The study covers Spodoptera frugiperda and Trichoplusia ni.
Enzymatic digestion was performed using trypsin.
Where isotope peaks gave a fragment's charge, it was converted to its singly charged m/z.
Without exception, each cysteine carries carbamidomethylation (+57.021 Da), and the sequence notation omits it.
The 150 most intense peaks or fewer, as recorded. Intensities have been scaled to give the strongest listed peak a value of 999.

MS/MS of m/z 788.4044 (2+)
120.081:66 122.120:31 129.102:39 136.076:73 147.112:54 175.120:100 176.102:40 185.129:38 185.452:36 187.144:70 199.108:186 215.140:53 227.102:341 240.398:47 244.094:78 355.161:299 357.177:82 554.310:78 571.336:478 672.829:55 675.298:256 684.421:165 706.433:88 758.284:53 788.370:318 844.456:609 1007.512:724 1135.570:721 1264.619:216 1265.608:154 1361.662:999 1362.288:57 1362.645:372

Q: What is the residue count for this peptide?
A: The peptide is 12 residues long.

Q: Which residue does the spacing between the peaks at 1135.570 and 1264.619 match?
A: For a gap of 129.049, the match is glutamate (E), with residue mass 129.043.

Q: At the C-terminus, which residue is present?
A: The residue is arginine (R).

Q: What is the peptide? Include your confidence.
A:
#1 ITPEQYCLPWLR, 99%

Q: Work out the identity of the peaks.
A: Imm-Y 136.076; y(1) 175.120; a(2) 187.144; internal TP 199.108; b(2) 215.140; internal PE 227.102; internal PEQ 355.161; y(4)-NH3 554.310; y(4) 571.336; y(10)-NH3^2+ 672.829; y(5) 684.421; y(6) 844.456; y(7) 1007.512; y(8) 1135.570; y(9) 1264.619; y(10) 1361.662